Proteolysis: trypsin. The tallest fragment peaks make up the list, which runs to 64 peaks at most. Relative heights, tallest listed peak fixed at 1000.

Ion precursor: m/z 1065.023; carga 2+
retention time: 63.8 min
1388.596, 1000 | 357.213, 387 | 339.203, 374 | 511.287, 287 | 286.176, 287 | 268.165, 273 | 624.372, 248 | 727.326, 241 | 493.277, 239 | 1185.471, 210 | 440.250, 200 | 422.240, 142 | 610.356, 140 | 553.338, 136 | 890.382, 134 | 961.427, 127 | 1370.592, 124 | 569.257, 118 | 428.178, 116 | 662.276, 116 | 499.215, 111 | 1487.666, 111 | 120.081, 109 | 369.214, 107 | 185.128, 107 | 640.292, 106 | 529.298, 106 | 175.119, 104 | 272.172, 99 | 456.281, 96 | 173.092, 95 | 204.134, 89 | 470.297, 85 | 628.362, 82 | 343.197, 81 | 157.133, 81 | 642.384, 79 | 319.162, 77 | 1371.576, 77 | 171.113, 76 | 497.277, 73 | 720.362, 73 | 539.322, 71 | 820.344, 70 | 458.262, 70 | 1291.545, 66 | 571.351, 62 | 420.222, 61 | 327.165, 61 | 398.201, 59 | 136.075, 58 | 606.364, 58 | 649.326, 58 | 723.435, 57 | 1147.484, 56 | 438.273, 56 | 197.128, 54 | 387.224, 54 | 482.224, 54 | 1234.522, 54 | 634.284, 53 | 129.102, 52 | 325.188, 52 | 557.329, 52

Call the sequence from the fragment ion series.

The neutral mass of the precursor (m/z 1065.023, 2+) is 2128.031 Da.

y series | from C-terminus | start H2O + H+ (19.018):
y2 204.134: +185.116 = possibly G + K (order not shown)
y3 319.162: +115.028 = D
y4 482.224: +163.062 = Y
y5 569.257: +87.033 = S
y6 640.292: +71.035 = A
y7 727.326: +87.034 = S
y8 890.382: +163.056 = Y
y9 961.427: +71.045 = A
y11 1147.484: +186.057 = possibly A + D, or E + G (order not shown)
y12 1234.522: +87.038 = S
y13 1291.545: +57.023 = G
y14 1388.596: +97.051 = P
y15 1487.666: +99.070 = V
From: last y ion; to: whole peptide (MH+); difference: 641.37 = a gap (residues unknown)

b series from the N-terminal end, starting value H+ (1.007):
b2 185.128: +184.121 = possibly A + L/I (order not shown)
b3 286.176: +101.048 = T
b4 357.213: +71.037 = A
b5 470.297: +113.084 = L/I
b6 571.351: +101.054 = T
b7 642.384: +71.033 = A

Putting the steps together: [184.121 Da]TALTAVPGS[186.057 Da]AYSASYD[185.116 Da]. This is not a full sequence. Leu and Ile weigh the same, so both are written L.

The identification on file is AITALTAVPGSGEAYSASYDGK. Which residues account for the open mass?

The gap of 184.121 is AI, calculated 184.121.
The gap of 186.057 is GE, calculated 186.064.
The gap of 185.116 is GK, calculated 185.116.
Its calculated mass is 2128.032 Da, and the precursor gives 2128.031.

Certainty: 99%
Fragment assignments:
1388.596	y14+
357.213	b4+
339.203	b4-H2O+
286.176	b3+
268.165	b3-H2O+
624.372	b7-H2O+
727.326	y7+
553.338	b6-H2O+
890.382	y8+
961.427	y9+
1370.592	y14-H2O+
569.257	y5+
428.178	internal PGSGE
499.215	internal PGSGEA
1487.666	y15+
369.214	internal TAVP
185.128	b2+
640.292	y6+
173.092	internal TA
204.134	y2+
470.297	b5+
157.133	a2+
642.384	b7+
319.162	y3+
1371.576	y14-NH3+
171.113	internal AV
1291.545	y13+
571.351	b6+
136.075	Y immonium
723.435	b8-H2O+
1147.484	y11+
197.128	internal VP
387.224	internal TALT
482.224	y4+
1234.522	y12+
129.102	y1-H2O+
325.188	internal AVPG